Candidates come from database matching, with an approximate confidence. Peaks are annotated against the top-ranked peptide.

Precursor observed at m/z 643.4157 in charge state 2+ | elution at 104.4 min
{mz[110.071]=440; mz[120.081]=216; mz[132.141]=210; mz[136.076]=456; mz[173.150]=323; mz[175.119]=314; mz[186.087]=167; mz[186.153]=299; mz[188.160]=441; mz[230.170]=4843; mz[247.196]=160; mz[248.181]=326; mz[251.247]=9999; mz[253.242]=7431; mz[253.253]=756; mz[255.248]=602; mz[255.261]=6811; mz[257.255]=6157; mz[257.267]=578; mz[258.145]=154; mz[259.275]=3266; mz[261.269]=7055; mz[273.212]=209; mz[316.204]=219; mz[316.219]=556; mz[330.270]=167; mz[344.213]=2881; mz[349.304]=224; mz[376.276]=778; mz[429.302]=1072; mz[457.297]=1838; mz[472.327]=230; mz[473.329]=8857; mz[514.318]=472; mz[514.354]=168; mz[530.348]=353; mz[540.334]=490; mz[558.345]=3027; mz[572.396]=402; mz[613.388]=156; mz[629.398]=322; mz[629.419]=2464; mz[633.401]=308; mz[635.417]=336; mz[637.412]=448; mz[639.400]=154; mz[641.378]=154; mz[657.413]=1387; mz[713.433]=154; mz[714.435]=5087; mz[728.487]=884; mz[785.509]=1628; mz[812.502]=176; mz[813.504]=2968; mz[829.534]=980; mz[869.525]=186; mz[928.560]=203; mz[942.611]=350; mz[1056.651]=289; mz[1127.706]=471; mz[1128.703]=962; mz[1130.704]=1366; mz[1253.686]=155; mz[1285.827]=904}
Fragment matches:
376.276,y1
473.329,y2
572.396,y3
629.419,y4
728.487,y5
829.534,y6
942.611,y7
344.213,b1
457.297,b2
558.345,b3
657.413,b4
714.435,b5
813.504,b6
812.502,y6-NH3
540.334,b3-H2O
639.400,b4-H2O
316.219,a1
429.302,a2
530.348,a3
785.509,a6
1285.827,prec
258.145,internal TVG
230.170,cleaved tag
Best candidate: (tmt)-NLTVGVPK(tmt) 99%
Calculated mass: 1284.8171 Da
Precursor error: -0.2 ppm
Explained intensity: 44%
Bonds covered: 7 of 7
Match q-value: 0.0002
Protein match: NAD(P) transhydrogenase, mitochondrial (MGAL_10B079845, A0A8B6HSX3)
Position in protein: 51-58
Organism: Mytilus galloprovincialis
Residues the ladder does not order: none

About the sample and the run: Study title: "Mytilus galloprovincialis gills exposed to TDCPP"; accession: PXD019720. The analysed material came from Mytilus galloprovincialis. Sample conditions: run type: fraction series; material: gills; mixed conditions: control, solvent control (acetone) and TDCPP 10 µg/L at 7 and 28 days; extract: high pH reversed-phase peptide fraction; fraction: fraction 7. Digestion of the proteins employed trypsin. Instrument: LTQ Orbitrap Elite.